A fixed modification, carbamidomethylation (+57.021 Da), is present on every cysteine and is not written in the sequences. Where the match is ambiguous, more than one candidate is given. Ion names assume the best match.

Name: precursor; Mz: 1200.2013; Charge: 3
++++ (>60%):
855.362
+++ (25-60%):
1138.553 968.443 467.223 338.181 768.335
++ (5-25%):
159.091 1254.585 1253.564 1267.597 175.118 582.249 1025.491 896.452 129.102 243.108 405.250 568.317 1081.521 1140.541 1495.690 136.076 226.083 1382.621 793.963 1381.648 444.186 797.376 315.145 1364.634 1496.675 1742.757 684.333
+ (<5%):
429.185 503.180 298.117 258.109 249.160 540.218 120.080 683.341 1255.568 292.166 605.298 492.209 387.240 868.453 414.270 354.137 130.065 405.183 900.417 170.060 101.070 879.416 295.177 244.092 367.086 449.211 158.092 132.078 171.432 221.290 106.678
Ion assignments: 175.118 [y1 +R], 338.181 [y2 +Y], 467.223 [y3 +E], 582.249 [y4 +D], 768.335 [y5 +W], 855.362 [y6 +S], 968.443 [y7 +I], 1081.521 [y8 +L], 1138.553 [y9 +G], 1253.564 [y10 +D], 1381.648 [y11 +Q], 1495.690 [y12 +N], 292.166 [b2 +KY], 405.250 [b3 +I], 568.317 [b4 +Y], 683.341 [b5 +D], 797.376 [b6 +N], 896.452 [b7 +V], 1025.491 [b8 +E], 1267.597 [b10 +NQ], 158.092 [y1-NH3], 449.211 [y3-H2O], 1364.634 [y11-NH3], 387.240 [b3-H2O], 879.416 [b7-NH3], 868.453 [a7], 226.083 [int EN-H2O], 243.108 [int NQ], 244.092 [int EN], 258.109 [int QE], 315.145 [int QW], 429.185 [int NQW], 444.186 [int WQE], 492.209 [int YDNV], 101.070 [immonium Q], 120.080 [immonium F], 136.076 [immonium Y], 159.091 [immonium W]
Top candidate: KYIYDNVENQWQEFDMNQDGLISWDEYR
Conf.: firm
Next best: -
PTMs: none
Calculated mass: 3597.5783 Da
Explained intensity: 81%
Cleavages seen: 20 of 27
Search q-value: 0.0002
Stretches of unproven order: K1-Y2, N9-Q10, W11-M16

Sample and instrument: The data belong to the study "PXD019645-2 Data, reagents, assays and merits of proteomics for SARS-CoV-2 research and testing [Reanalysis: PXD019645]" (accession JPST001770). The study provides deep-scale proteomes of cell lines used in SARS-CoV-2 research (Calu-3, Caco-2, ACE2-transfected A549 and Vero E6) and follows proteome changes in Vero E6 cells on viral infection. It also builds spectral libraries for DIA and PRM assays of SARS-CoV-2 proteins. Enzyme: trypsin. Acquired on Orbitrap Fusion Lumos.